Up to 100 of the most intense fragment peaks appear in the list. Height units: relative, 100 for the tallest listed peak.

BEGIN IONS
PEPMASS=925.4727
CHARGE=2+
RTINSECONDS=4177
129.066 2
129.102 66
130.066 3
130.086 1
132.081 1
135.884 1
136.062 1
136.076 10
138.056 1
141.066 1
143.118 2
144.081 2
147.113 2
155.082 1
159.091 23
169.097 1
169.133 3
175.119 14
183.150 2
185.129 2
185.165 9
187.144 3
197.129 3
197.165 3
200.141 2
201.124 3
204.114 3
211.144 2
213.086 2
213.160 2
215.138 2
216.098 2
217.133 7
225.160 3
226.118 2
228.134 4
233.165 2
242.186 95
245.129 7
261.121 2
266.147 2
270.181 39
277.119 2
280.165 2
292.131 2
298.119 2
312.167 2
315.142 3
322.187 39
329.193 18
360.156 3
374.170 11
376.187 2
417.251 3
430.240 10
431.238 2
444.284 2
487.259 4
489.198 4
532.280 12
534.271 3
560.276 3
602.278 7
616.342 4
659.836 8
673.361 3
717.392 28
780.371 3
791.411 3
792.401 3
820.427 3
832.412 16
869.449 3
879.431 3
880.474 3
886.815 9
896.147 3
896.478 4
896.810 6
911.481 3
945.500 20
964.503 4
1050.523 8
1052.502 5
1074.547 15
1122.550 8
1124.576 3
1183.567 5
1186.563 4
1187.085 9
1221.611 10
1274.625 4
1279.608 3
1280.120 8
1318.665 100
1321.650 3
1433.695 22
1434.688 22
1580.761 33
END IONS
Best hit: [Carbamidomethyl]-VLFDPFELDTSVTPGR (0.65)
Peak assignments:
129.102,a1
155.082,internal PG
175.119,y1
201.124,internal VT
213.086,internal DP
217.133,internal PF-CO
242.186,a2
245.129,internal PF
270.181,b2
277.119,internal FE
312.167,y3-NH3
329.193,y3
360.156,internal FDP
374.170,internal PFE
376.187,internal LFD
417.251,b3
430.240,y4
487.259,internal PFEL
489.198,internal DPFE
532.280,b4
602.278,internal PFELD
616.342,y6
659.836,y12^2+
717.392,y7
832.412,y8
945.500,y9
1074.547,y10
1221.611,y11
1318.665,y12
1433.695,y13
1434.688,y13 isotope
1580.761,y14

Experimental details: Sample: Homo sapiens. Conditions of this sample: strain: HEK293T; material: cells; treatment: paclitaxel (mitotic arrest); time: mitosis; medium: DMEM with 10% fetal bovine serum; extract: anti-FLAG immunoprecipitation, in-gel digest. Protein cleavage by trypsin. Tandem mass spectra were obtained on Q Exactive HF by means of HCD fragmentation.